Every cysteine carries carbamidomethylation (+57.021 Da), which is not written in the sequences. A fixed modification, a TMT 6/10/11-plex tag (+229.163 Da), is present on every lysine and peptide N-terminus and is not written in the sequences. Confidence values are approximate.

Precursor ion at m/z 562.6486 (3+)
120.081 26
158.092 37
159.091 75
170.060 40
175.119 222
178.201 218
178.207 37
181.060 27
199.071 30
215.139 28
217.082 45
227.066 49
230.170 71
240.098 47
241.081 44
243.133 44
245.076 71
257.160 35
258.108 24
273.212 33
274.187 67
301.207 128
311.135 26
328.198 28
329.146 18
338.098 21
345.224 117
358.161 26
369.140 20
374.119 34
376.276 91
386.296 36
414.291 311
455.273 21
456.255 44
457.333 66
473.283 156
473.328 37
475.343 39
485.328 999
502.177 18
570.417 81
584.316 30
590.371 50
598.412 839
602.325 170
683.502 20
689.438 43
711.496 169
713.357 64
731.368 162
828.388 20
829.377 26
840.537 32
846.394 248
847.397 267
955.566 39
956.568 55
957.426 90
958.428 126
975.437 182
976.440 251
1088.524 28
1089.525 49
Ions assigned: y1 = 175.119, y2 = 274.187, y3 = 345.224, y4 = 473.283, y5 = 602.325, y6 = 731.368, y7 = 846.394, y8 = 975.437, y9 = 1088.524, b1 = 301.207, b2 = 414.291, b3 = 485.328, b4 = 598.412, b5 = 711.496, b6 = 840.537, b7 = 955.566, y1-NH3 = 158.092, y2-NH3 = 257.160, y3-NH3 = 328.198, y4-H2O = 455.273, y4-NH3 = 456.255, y5-H2O = 584.316, y6-H2O = 713.357, y7-H2O = 828.388, y8-H2O = 957.426, a1 = 273.212, a2 = 386.296, a3 = 457.333, a4 = 570.417, a5 = 683.502, internal-LE-CO = 215.139, internal-ED-CO = 217.082, internal-ED-H2O = 227.066, internal-EQ-H2O = 240.098, internal-LE = 243.133, internal-ED = 245.076, internal-EQ = 258.108, internal-EQA-H2O = 311.135, internal-EQA = 329.146, internal-LED = 358.161, internal-EDE = 374.119, internal-DEEQ = 502.177, tag ion = 230.170, y7 isotope = 847.397
Best candidate: ALALLEDEEQAVR
Certainty: very high
Mods: only the fixed ones
Chemical formula: C70[13C]4H125N18[15N]O25
Precursor mass error: +2.4 ppm
Share of listed intensity explained: 80%
Bonds covered: 12 of 12
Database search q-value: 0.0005
Protein match: Extended synaptotagmin-2 (Esyt2, Q3TZZ7)
Location: 87-99
Species: Mus musculus
Observed mass: 1684.924 Da
Residues whose order the peaks leave open: none

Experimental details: This sample is of Mus musculus origin. Sample conditions: run type: fraction series; material: liver; genotype: Hlcs floxed; time: 24 h fasted; tmt mix: eGFP-injected control and iCre-injected Hlcs liver knockout; fraction: 15. Peptides were produced with trypsin as the protease. Fragmentation by HCD; spectra measured on Orbitrap Fusion Lumos.